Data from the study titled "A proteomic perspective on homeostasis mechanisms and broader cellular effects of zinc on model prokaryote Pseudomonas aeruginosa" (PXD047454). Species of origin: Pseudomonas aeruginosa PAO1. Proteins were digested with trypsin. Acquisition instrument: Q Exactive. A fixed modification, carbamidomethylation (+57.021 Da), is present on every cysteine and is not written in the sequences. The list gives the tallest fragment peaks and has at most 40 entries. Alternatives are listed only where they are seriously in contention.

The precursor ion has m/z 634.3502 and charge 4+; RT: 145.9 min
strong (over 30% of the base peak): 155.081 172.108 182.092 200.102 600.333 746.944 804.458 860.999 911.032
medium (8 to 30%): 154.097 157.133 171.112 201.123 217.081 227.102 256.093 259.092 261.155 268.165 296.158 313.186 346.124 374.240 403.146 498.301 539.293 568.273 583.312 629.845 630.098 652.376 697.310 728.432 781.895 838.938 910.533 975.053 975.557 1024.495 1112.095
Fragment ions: y2+ 261.155; y3+ 374.240; y5+ 600.333; y6+ 728.432; y13++ 746.944; y13+++ 498.301; y14++ 804.458; y15++ 860.999; y16++ 910.533; y17++ 975.053; b2+ 200.102; b3+ 313.186; y5-NH3+ 583.312; b2-H2O+ 182.092; b3-NH3+ 296.158; b6-H2O+ 568.273; b7-H2O+ 697.310; b10-H2O+ 1024.495; b15-H2O++ 781.895; a2+ 172.108; parent-H2O++++ 629.845; parent-NH3++++ 630.098; internal IG 171.112; internal SE 217.081; internal PE 227.102; internal EE 259.092; internal SEE 346.124; internal GSEE 403.146; y16++ 13C 911.032; y17++ 13C 975.557
Assignment: QAIGSEEVIDVRPADLIKPELNK (prob. 0.99)
Modifications: none | Calculated monoisotopic mass: 2533.3752 Da | Error: -1.4 ppm | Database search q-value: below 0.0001 | Protein's organism: Pseudomonas aeruginosa | Observed mass: 2533.372 Da | Order not shown by the fragments: Q1-A2, G4-E6, V11-I17, P19-E20, N22-K23